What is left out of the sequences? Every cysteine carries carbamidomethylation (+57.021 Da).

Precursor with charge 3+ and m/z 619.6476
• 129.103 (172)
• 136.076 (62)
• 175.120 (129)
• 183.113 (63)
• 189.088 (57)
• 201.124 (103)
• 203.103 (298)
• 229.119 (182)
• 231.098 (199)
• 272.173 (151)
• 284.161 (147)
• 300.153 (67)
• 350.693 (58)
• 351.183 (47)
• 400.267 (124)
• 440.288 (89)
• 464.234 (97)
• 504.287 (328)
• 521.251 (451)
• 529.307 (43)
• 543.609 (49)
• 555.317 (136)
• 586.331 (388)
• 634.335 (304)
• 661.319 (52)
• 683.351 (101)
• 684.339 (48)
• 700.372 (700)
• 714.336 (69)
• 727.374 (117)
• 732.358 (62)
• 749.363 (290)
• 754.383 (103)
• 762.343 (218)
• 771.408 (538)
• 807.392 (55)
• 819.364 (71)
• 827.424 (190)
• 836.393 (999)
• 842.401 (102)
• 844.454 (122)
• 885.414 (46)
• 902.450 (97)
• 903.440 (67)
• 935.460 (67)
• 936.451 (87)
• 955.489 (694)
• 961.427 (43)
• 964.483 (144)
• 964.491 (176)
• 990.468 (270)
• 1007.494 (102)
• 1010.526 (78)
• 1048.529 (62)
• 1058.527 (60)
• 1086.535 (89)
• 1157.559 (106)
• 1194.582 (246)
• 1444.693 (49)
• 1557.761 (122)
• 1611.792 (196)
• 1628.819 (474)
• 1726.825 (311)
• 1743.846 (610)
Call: LDALREEQMANGEKPR, fairly high, 85%; else LDELREAQMANGEKPR, very low, 15%
The evidence is split between these peptides.
PTMs: none; Calculated monoisotopic mass: 1855.9210 Da; Mass error: -0.0 ppm; Cleavages seen: 13 of 15; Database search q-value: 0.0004; Precursor neutral mass: 1855.921 Da
Ion assignments (best match):
y1: 175.120
y2: 272.173
y3: 400.267
y4: 529.307
y5: 586.331
y6: 700.372
y6^2+: 350.693
y7: 771.408
y8: 902.450
y12: 1444.693
y13: 1557.761
y14: 1628.819
y14^3+: 543.609
y15: 1743.846
b2: 229.119
b3: 300.153
b7: 827.424
b8: 955.489
b9: 1086.535
b10: 1157.559
y6-17: 683.351
y7-17: 754.383
y8-17: 885.414
y12-17^2+: 714.336
y14-17: 1611.792
y15-17: 1726.825
a2: 201.124
a9: 1058.527
y8 iso1: 903.440

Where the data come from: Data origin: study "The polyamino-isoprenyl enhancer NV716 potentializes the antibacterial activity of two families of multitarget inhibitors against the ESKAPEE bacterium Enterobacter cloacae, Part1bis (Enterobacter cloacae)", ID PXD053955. organism=Enterobacter cloacae. Recorded for this sample: strain: ATCC 23355; material: cell lysate; extract: streptavidin enrichment of click-labelled proteins. The proteins underwent trypsin digestion. Which instrument? Q Exactive Plus. These are deconvoluted peaks, so an ion of higher charge, the precursor included, can appear at its 1+ m/z.